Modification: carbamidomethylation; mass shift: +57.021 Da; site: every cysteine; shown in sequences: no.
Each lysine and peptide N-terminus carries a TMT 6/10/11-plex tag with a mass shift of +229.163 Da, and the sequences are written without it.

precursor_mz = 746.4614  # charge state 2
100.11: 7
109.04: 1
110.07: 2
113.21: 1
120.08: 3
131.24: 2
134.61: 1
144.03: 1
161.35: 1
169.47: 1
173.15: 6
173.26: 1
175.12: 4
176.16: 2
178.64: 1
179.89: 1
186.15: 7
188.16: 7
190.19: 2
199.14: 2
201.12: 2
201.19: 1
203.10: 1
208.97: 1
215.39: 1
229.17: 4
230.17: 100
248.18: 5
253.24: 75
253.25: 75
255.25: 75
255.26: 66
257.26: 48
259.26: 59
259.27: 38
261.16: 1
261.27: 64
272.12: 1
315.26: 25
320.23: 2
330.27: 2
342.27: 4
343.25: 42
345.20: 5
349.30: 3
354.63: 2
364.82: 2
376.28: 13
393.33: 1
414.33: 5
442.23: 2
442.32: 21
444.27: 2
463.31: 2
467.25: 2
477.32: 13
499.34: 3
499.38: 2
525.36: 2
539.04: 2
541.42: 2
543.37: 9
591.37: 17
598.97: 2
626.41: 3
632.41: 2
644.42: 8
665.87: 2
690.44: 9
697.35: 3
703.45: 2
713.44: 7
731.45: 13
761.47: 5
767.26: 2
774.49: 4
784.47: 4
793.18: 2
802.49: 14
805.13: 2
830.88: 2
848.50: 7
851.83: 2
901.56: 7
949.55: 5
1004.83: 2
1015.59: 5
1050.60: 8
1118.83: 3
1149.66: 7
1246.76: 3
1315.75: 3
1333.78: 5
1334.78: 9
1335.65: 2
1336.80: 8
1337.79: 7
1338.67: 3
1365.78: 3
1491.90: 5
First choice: LVTTSAVNTK (confident, 99%)
Modified residues: only the fixed ones | Monoisotopic mass: 1490.9074 Da | Intensity explained: 34% | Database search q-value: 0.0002
Assignments: y1 at 376.28, y2 at 477.32, y3 at 591.37, y4 at 690.44, y5 at 761.47, y6 at 848.50, y7 at 949.55, y8 at 1050.60, y9 at 1149.66, b1 at 343.25, b2 at 442.32, b3 at 543.37, b4 at 644.42, b5 at 731.45, b6 at 802.49, b7 at 901.56, b8 at 1015.59, b3-H2O at 525.36, b4-H2O at 626.41, b5-H2O at 713.44, b6-H2O at 784.47, a1 at 315.26, a2 at 414.33, a5 at 703.45, a6 at 774.49, tag ion at 230.17

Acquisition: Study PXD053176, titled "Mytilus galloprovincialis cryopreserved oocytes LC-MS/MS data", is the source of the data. Sample source (organism): Mytilus galloprovincialis. Proteolytic enzyme: trypsin. Instrument for these spectra: LTQ Orbitrap Elite.